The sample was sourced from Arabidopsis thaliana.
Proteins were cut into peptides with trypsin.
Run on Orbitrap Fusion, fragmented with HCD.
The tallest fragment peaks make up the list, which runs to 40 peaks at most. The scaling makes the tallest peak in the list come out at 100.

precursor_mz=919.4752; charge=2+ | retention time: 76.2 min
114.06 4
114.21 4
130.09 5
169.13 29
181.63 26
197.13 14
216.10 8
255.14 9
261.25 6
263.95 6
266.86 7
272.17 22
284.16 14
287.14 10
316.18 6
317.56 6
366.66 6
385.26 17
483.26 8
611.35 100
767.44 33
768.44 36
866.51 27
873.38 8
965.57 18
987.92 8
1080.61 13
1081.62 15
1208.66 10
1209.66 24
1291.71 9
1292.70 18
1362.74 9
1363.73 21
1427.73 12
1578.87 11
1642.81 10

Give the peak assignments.
169.13: a2, 197.13: b2, 216.10: int(SQ), 255.14: y2-NH3, 272.17: y2, 284.16: b3, 287.14: int(SQA), 385.26: y3, 483.26: b5, 611.35: y5, 767.44: y7, 866.51: y8, 873.38: b8, 965.57: y9, 1080.61: y10, 1081.62: y10 isotope, 1208.66: y11, 1291.71: y12-CH4SO, 1362.74: y13-CH4SO

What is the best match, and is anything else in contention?
* PVSQAM[+15.9949]QDVVGVPEIPR: almost certain, 99%